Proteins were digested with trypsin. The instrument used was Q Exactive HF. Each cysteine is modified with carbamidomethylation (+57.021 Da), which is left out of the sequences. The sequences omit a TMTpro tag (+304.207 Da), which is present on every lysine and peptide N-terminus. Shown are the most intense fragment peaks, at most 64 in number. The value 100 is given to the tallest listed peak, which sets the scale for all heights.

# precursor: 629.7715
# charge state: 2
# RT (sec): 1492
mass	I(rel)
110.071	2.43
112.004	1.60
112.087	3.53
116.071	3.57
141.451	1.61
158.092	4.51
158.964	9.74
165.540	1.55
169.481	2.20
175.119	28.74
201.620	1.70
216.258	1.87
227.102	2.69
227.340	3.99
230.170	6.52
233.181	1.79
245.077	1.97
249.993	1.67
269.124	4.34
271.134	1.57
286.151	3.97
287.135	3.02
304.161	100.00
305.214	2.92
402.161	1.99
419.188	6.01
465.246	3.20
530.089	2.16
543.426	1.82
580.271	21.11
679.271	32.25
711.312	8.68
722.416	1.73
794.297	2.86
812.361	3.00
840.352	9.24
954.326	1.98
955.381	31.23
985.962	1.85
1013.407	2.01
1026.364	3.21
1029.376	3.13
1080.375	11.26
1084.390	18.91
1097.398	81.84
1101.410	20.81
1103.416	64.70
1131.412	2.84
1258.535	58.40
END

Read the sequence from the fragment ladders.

The precursor ion (m/z 629.7715, charge 2+) has a neutral mass of 1257.528 Da.

The y-ion series, read from the C-terminus, with a start of 19.018 (water plus a proton):
y1 175.119: +156.101 = R
y2 304.161: +129.042 = E
y3 419.188: +115.027 = D
y5 679.271: +260.083 = a mass that would fit E + M
y6 794.297: +115.026 = D
From the final y ion to the full peptide (MH+): 464.24 = C(+57.02) with the terminal +304.21

b ions, from the N-terminus, starting at a proton (1.007):
b1 465.246: +464.239 = C(+57.02) with the terminal +304.21
b2 580.271: +115.025 = D
b3 711.312: +131.041 = M
b4 840.352: +129.040 = E
b5 955.381: +115.029 = D
What remains between the final b ion and the whole peptide (MH+, less water)? 285.14 = a mass that would fit E + R, or V + W

Matched peptide: CDMEDER. Calculated mass: 1257.529 Da.

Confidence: 99%
Interpreted peaks: 112.087: immonium R-17, 158.092: y1-17, 175.119: y1, 245.077: int. ED, 286.151: y2-18, 287.135: y2-17, 304.161: y2, 305.214: whole tag, 402.161: y3-17, 419.188: y3, 465.246: b1, 580.271: b2, 679.271: y5, 711.312: b3, 794.297: y6, 812.361: a4, 840.352: b4, 955.381: b5, 1258.535: parent